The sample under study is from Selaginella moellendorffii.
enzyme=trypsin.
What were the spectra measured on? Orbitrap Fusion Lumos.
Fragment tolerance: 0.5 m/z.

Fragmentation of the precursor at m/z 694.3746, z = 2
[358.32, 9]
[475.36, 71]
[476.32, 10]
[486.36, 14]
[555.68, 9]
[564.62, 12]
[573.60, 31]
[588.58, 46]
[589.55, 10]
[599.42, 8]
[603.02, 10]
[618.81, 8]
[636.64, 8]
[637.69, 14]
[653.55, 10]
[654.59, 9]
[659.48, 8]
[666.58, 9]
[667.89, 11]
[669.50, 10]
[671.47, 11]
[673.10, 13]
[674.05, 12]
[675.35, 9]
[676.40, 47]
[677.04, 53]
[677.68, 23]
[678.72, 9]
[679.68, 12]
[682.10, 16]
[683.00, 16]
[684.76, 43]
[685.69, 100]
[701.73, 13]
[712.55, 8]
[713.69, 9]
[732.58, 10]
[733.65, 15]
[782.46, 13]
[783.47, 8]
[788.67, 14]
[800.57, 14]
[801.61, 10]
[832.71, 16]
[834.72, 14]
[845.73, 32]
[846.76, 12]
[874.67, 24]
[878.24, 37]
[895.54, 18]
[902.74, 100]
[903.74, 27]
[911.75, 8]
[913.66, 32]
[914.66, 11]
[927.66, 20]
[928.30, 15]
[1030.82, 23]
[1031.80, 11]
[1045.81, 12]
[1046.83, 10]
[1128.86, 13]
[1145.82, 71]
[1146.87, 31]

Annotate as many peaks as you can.
902.74  y10
685.69  precursor-H2O++
475.36  y5
1145.82  y12
588.58  y6
845.73  y9
913.66  b9
573.60  y12++
1146.87  y12 M+1
903.74  y10 M+1
1030.82  y11
895.54  b9-H2O
788.67  y8
486.36  b4
800.57  b8
782.46  b8-H2O
701.73  y7
1128.86  b12 or y12-NH3
846.76  y9 M+1
1031.80  y11 M+1
914.66  b9 M+1
669.50  b7-H2O
476.32  y5 M+1
589.55  y6 M+1
358.32  b3
783.47  b8-H2O M+1
659.48  a7

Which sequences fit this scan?
LEDQGGSIIGGTIK
Chance of being right: 0.99

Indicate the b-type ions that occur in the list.
b3, b4, b8 and b9.